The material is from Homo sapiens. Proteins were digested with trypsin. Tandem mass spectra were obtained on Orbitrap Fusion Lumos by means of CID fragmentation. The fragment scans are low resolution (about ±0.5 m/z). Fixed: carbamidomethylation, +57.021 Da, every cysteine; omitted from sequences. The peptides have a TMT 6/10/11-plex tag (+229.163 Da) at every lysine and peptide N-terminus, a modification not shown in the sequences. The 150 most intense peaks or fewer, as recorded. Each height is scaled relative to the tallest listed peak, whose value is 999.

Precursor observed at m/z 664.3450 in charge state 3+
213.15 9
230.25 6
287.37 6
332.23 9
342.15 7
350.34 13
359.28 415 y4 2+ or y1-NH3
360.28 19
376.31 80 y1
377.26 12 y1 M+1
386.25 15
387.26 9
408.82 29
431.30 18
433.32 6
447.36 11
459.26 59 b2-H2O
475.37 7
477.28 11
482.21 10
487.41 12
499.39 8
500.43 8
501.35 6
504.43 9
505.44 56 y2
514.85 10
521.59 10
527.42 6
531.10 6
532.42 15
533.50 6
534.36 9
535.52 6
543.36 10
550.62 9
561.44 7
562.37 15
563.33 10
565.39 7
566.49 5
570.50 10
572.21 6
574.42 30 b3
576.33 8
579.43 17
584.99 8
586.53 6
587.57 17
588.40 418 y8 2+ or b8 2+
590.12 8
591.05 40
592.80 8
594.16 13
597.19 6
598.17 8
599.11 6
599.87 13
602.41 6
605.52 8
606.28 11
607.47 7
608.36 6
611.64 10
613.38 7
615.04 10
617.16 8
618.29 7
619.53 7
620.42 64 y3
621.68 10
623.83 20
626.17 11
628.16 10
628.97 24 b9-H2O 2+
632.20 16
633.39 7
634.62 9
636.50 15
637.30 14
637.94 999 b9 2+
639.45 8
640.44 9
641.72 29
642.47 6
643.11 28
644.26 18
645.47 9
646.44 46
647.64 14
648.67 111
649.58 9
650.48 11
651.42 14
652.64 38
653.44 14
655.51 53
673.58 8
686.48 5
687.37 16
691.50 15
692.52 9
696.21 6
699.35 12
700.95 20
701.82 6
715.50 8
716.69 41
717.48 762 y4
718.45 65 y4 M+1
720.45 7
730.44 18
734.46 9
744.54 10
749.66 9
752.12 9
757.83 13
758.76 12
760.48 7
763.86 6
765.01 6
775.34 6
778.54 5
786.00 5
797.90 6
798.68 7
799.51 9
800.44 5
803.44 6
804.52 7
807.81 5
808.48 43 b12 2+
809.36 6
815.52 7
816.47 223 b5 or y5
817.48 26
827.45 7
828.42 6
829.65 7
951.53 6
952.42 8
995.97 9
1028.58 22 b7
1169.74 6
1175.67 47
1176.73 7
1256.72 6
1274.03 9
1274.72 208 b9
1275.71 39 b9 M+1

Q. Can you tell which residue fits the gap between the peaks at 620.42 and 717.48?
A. Peak-to-peak difference 97.06; matches proline (P), residue mass 97.05.

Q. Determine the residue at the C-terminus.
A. It is lysine (K).

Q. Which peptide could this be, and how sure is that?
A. CSPLEPDFVPDEK (0.99)

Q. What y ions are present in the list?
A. y1, y2, y3 and y4.

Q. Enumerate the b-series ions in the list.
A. b3, b7, b9 and b12.

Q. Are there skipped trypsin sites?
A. Zero missed sites.

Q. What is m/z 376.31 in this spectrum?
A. The annotation at m/z 376.31 is y1, which stands for the last residue (K), charge 1+.